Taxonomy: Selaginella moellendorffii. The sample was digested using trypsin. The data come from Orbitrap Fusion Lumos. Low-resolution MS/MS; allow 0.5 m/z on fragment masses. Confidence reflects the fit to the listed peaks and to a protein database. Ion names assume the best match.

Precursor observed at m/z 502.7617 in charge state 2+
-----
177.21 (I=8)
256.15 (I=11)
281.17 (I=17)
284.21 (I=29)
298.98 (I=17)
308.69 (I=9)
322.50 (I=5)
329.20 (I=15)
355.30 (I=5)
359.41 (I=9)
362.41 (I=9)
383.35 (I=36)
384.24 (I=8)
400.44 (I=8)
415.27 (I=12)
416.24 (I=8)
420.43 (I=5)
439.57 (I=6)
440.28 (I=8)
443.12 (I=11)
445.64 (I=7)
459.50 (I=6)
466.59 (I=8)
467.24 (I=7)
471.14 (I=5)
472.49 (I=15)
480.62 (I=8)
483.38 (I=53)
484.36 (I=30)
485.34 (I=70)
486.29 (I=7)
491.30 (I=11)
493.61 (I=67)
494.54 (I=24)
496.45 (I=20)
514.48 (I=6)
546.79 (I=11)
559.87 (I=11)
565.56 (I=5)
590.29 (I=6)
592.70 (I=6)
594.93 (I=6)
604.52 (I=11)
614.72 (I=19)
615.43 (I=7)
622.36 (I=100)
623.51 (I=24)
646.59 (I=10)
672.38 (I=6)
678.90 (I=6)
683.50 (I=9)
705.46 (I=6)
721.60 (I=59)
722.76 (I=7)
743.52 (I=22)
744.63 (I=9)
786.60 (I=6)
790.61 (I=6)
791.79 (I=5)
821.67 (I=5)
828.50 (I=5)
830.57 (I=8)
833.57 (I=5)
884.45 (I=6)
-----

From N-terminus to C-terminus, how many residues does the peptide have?
9 residues in total.

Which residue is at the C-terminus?
R, that is, arginine.

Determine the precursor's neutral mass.
1003.509 Da, calculated as (m/z − 1.00728) × 2.

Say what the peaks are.
y5 (622.36), precursor-H2O++ (493.61), y6 (721.60), b4 (383.35), b3 (284.21), y5 M+1 (623.51), a3 (256.15), b7 (683.50), b8 (830.57), b4 M+1 (384.24), b5 (440.28), y6 M+1 (722.76), a4 (355.30)

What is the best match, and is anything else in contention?
[Acetyl]-AAVVGDQFR
Conf.: 0.95

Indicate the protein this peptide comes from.
Tubby C-terminal domain-containing protein (SELMODRAFT_415309, D8RVP6), residues 2 to 10; the same sequence is also encoded elsewhere (other genes: 1).

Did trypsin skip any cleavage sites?
None present.